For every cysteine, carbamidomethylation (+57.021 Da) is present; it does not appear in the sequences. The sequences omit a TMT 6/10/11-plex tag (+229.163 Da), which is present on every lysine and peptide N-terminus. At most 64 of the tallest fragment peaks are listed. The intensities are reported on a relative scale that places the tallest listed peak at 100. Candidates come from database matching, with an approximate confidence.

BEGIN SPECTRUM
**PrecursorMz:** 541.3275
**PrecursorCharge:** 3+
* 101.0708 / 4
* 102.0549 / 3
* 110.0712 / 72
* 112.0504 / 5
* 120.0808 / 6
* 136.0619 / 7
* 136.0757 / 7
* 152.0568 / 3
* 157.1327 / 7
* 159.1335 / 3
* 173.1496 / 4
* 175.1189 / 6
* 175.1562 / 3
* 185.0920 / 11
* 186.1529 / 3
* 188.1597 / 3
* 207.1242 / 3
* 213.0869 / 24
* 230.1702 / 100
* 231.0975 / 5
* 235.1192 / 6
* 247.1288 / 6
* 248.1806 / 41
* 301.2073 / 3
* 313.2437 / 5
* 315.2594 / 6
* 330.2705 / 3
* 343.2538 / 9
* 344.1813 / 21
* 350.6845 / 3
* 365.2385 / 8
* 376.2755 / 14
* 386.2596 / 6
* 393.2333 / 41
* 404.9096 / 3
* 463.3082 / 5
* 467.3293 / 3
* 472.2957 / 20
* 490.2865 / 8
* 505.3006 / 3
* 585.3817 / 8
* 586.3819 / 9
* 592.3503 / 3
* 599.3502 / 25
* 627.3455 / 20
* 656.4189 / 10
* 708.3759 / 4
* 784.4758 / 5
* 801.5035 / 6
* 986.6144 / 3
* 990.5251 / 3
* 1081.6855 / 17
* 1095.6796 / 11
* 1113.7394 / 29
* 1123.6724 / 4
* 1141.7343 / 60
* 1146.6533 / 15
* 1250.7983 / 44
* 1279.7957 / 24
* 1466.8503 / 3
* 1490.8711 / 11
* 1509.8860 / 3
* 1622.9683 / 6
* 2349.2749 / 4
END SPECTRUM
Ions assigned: Q immonium (101.0708) | E immonium (102.0549) | H immonium (110.0712) | intact tag (230.1702) | y2 (247.1288) | a1 (315.2594) | b1 (343.2538) | y3 (344.1813) | b2 (472.2957) | b3 (585.3817) | b4 (656.4189) | b5 (784.4758) | a6 (1113.7394) | b6 (1141.7343) | b9 (1490.8711)
Rank 1: IEIAQKHPDI [99%]
Mods: only the fixed ones
Chemical formula: C68[13C]8H126N16[15N]2O20
Precursor error: +0.1 ppm
Intensity explained: 44%
Cleavages seen: 9 of 9
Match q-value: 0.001
Order taken from the database: none

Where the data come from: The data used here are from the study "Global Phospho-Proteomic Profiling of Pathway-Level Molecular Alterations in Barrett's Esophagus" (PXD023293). Sampled organism(s): Homo sapiens. Experimental condition: material: esophageal biopsy; multiplexed: Barrett's esophagus, paired adjacent normal and non-Barrett's control biopsies. The enzyme used for digestion was trypsin. The peptides were measured on Q Exactive HF-X. Fragment m/z values are singly charged equivalents where a charge could be assigned, and as recorded otherwise.